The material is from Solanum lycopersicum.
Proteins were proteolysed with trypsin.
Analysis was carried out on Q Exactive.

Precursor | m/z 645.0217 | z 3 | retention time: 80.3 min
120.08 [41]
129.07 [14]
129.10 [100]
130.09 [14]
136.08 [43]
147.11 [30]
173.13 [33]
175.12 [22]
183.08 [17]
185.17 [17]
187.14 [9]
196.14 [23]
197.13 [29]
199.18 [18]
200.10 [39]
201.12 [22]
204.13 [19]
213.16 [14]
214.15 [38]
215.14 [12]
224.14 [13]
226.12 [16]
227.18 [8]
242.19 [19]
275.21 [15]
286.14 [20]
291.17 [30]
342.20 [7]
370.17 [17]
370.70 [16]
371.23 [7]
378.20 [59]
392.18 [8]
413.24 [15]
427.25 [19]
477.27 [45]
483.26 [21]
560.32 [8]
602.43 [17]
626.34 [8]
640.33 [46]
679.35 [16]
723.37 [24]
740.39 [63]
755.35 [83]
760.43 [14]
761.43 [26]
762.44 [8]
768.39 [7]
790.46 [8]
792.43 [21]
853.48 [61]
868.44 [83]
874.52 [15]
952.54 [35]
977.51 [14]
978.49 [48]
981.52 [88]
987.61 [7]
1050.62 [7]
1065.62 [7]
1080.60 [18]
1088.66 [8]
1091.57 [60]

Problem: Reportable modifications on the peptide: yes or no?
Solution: No, none to report.

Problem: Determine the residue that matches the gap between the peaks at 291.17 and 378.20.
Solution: The match is serine (S): gap 87.03, residue mass 87.03.

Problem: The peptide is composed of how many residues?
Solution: The peptide has 18 residues.

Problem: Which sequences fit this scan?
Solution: IKEPSANIVLLDYVSSGK (confidence 90%)

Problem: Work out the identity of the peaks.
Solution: 147.11: y1; 204.13: y2; 291.17: y3; 378.20: y4; 477.27: y5; 640.33: y6; 755.35: y7; 868.44: y8; 981.52: y9; 1080.60: y10; 242.19: b2; 371.23: b3; 626.34: b6; 740.39: b7; 370.70: b7++; 853.48: b8; 427.25: b8++; 952.54: b9; 1065.62: b10; 129.10: y1-H2O; 130.09: y1-NH3; 723.37: b7-NH3; 185.17: IV-CO internal; 199.18: LL-CO internal; 213.16: IV internal; 227.18: LL internal; 342.20: LLD internal; 370.17: PSAN internal; 392.18: LDY internal; 483.26: PSANI internal; 136.08: imm. Y
Another precursor seems to contribute: AQLGEIFELDR (2+, m/z 645.84): 175.12: y1; 200.10: b2; 679.35: y5; 792.43: y6; 978.49: y8; 1091.57: y9